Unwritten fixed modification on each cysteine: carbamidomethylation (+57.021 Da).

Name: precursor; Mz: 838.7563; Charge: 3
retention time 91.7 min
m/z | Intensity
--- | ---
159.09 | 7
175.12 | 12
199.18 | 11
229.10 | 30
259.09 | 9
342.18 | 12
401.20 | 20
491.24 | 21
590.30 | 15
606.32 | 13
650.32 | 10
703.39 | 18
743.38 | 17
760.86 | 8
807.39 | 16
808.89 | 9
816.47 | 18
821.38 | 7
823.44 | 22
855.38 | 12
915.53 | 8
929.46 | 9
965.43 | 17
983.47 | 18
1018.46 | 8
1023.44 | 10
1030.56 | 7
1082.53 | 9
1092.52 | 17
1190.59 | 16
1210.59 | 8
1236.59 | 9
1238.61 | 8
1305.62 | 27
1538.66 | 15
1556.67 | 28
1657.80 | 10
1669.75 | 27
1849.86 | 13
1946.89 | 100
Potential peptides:
1. IIPMLPPDQSTSAAYWHSQLMK [0.90]
Modified residues: none | Chemical formula: C114H176N28O32S2 | Precursor mass error: +0.9 ppm | Bond coverage: 5 of 21 | Observed mass: 2513.247 Da | Stretches of unproven order: I1-L5, P6-A14, S18-K22
Interpreted peaks:
m/z 1946.89: y17
m/z 743.38: y6
m/z 965.43: y17-NH3^2
m/z 1092.52: y8
m/z 606.32: y5
m/z 342.18: internal IPM
m/z 199.18: a2
m/z 929.46: y7
m/z 159.09: W immonium
Apparently also in the isolation window: EELDCDVLLVCVGR/2 at m/z 838.90, with y1 175.12, b2 259.09, y4 491.24, y5 590.30, y6 703.39, y7 816.47, y8 915.53, y9 1030.56, y10 1190.59, y11 1305.62

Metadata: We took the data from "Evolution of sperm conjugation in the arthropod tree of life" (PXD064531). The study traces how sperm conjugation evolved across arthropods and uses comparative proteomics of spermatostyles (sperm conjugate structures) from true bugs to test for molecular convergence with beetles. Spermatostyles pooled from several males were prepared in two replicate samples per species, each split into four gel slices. enzyme=trypsin. Instrument of acquisition: Orbitrap Fusion Lumos.